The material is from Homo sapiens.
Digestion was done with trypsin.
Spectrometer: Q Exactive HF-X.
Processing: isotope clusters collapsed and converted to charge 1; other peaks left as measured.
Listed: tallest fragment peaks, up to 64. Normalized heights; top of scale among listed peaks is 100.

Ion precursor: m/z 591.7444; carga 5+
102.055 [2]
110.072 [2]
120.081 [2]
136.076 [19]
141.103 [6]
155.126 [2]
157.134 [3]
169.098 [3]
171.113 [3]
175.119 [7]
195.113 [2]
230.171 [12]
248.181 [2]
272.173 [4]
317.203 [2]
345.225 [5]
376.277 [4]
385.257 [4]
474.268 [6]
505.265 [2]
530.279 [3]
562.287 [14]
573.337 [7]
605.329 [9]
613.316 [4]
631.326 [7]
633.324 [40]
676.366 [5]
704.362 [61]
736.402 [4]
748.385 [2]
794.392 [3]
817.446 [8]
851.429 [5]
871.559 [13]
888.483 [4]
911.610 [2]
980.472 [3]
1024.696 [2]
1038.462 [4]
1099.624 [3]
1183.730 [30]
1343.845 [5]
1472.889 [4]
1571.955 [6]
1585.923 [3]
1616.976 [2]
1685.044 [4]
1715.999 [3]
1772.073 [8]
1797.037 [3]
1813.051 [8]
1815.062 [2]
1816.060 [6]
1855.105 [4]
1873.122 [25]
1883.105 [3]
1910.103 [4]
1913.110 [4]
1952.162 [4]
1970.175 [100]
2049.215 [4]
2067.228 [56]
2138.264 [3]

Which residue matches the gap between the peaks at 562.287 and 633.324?
The residue matching the gap of 71.037 is alanine (A), residue mass 71.037.

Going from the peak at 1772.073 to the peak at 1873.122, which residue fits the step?
gap=101.049; residue=threonine (T); residue mass=101.048

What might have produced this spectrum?
[+229.1629]-SMGGAAIAPPTSLVEK[+229.1629]DK[+229.1629]ELPR
P(correct): 99%

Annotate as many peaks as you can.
{"y1": 175.12, "y2": 272.17, "y3": 385.26, "y5": 871.56, "y7": 1343.85, "y8": 1472.89, "y9": 1571.96, "y10": 1685.04, "y11": 1772.07, "y12": 1873.12, "y13": 1970.18, "y14": 2067.23, "y15": 2138.26, "b1": 317.20, "b3": 505.27, "b4": 562.29, "b5": 633.32, "b6": 704.36, "b7": 817.45, "b8": 888.48, "y12-H2O": 1855.11, "y13-H2O": 1952.16, "y14-H2O": 2049.22, "a5": 605.33, "a6": 676.37, "internal AP-CO": 141.10, "internal AP": 169.10, "internal PP": 195.11, "E immonium": 102.06, "cleaved tag": 230.17}